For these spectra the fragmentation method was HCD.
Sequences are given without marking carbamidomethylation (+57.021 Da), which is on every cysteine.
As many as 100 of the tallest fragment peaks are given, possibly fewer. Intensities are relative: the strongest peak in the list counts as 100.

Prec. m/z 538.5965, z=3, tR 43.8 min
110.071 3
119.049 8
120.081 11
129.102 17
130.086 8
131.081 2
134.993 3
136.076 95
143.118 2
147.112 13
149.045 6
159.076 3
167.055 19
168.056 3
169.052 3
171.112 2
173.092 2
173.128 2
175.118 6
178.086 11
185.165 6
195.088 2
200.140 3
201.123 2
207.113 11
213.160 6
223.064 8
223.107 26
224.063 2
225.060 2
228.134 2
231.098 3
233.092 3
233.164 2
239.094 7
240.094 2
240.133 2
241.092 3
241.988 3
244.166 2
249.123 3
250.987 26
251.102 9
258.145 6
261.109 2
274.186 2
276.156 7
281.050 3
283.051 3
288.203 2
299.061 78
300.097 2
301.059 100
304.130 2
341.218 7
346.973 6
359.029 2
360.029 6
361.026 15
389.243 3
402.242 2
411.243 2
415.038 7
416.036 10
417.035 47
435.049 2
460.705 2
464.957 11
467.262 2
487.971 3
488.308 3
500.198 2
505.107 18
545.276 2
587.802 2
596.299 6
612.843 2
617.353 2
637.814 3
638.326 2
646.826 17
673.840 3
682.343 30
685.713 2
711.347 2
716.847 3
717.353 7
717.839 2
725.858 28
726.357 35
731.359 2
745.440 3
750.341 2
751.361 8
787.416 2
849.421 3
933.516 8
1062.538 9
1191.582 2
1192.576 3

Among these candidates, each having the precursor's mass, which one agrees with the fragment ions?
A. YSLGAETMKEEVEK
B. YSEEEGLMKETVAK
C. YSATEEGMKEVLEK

Candidate C, YSATEEGMKEVLEK. b and y ions matched to peaks: 5 for A, 4 for B and 15 for C.

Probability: 99%
Labelled peaks: 147.112: y1; 276.156: y2; 389.243: y3; 488.308: y4; 617.353: y5; 745.440: y6; 933.516: y8; 467.262: y8^2; 1062.538: y9; 1191.582: y10; 596.299: y10^2; 646.826: y11^2; 682.343: y12^2; 725.858: y13^2; 251.102: b2; 129.102: y1-H2O; 130.086: y1-NH3; 258.145: y2-H2O; 637.814: y11-H2O^2; 673.840: y12-NH3^2; 716.847: y13-H2O^2; 717.353: y13-NH3^2; 233.092: b2-H2O; 304.130: b3-H2O; 223.107: a2; 136.076: immonium Y; 726.357: y13^2 isotope; 1192.576: y10 isotope